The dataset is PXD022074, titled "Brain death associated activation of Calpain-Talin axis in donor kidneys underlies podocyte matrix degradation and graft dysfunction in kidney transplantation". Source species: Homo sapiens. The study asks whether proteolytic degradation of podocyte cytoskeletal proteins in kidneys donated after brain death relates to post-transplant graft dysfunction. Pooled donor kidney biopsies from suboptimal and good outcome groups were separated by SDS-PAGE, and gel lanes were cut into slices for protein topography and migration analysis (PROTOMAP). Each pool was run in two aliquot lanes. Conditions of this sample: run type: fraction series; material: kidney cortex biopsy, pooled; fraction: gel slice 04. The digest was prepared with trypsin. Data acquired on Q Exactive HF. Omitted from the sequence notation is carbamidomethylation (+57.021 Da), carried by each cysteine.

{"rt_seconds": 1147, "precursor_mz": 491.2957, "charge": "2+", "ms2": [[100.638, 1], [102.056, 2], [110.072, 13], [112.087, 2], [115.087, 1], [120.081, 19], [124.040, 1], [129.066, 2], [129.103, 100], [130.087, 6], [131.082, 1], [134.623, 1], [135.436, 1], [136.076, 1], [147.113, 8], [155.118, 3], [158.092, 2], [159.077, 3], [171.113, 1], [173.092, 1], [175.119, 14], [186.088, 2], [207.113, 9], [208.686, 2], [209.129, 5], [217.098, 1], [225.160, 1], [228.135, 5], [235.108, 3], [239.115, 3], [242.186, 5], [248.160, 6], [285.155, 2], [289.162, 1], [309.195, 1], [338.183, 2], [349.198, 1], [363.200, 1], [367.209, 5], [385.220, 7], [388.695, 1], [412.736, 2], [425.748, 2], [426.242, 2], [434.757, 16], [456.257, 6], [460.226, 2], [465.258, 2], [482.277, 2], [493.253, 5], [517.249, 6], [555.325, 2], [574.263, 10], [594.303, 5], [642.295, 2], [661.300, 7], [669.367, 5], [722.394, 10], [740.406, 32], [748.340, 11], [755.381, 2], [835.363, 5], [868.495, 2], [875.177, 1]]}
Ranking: {"IKANVAHTK": "99%"}
Mods: none
Formula: C43H76N14O12
Theoretical neutral mass: 980.5767 Da
Explained intensity: 59%
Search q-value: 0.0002
Protein match: Ubiquitin carboxyl-terminal hydrolase 9X (USP9X, Q93008)
Order not fixed by the main ion series: none
Assignments: 129.103 -> y1-H2O | 740.406 -> y7 | 434.757 -> y8^2+ | 110.072 -> Imm-H | 722.394 -> y7-H2O | 147.113 -> y1 | 385.220 -> y3 | 456.257 -> y4 | 130.087 -> y1-NH3 | 248.160 -> y2 | 669.367 -> y6 | 242.186 -> b2 | 367.209 -> y3-H2O | 868.495 -> y8 | 426.242 -> y8-NH3^2+ | 285.155 -> int(ANV) | 425.748 -> y8-H2O^2+ | 555.325 -> y5 | 225.160 -> b2-NH3
Probable second peptide in the scan: FSSSGGGGGGGR (2+, m/z 491.72): 175.119 -> y1 | 235.108 -> b2 | 289.162 -> y3 | 460.226 -> y6 | 517.249 -> y7 | 661.300 -> y9 | 835.363 -> y11